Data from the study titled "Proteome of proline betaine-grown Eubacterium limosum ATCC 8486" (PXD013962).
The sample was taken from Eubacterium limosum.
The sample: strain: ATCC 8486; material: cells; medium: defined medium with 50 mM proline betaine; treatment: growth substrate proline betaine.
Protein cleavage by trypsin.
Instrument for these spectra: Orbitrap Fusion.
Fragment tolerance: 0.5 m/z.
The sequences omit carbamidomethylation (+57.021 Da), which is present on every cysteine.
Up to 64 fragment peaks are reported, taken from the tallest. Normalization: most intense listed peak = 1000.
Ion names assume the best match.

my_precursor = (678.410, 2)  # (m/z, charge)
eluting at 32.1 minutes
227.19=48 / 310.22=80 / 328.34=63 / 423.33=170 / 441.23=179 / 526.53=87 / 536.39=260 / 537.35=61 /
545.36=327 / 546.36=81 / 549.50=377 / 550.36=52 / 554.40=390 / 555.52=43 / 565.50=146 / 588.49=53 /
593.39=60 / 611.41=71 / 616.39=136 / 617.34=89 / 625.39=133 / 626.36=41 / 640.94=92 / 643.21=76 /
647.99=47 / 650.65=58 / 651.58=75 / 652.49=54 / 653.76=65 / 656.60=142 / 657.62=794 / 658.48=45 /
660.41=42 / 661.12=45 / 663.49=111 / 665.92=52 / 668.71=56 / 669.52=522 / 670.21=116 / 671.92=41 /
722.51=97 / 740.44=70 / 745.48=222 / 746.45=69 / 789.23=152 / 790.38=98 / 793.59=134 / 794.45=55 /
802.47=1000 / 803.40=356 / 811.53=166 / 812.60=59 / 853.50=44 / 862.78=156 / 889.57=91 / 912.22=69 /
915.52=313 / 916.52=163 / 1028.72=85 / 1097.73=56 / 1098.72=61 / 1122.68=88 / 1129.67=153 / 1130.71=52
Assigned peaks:
ion	m/z
y8	802.47
precursor-H2O(2+)	669.52
b5	554.40
y8+i	803.40
y5	545.36
y9	915.52
b5-H2O	536.39
y7	745.48
b4	441.23
b4-H2O	423.33
b8	811.53
y9+i	916.52
y11	1129.67
y11(2+)	565.50
y6	616.39
b8-H2O	793.59
b7-H2O	722.51
b11	1122.68
y10	1028.72
y5+i	546.36
b3-H2O	310.22
b6	611.41
b7	740.44
y7+i	746.45
b3	328.34
b6-H2O	593.39
b8+i	812.60
b8-H2O+i	794.45
y11+i	1130.71
b2	227.19
b5+i	555.52
Candidate peptides:
#1 ILTILGEAPTLSK | confident
Elemental formula: C62H110N14O19; Theoretical neutral mass: 1354.8072 Da; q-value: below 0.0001; Precursor neutral mass: 1354.805 Da; Residues whose order the peaks leave open: P9-L11, S12-K13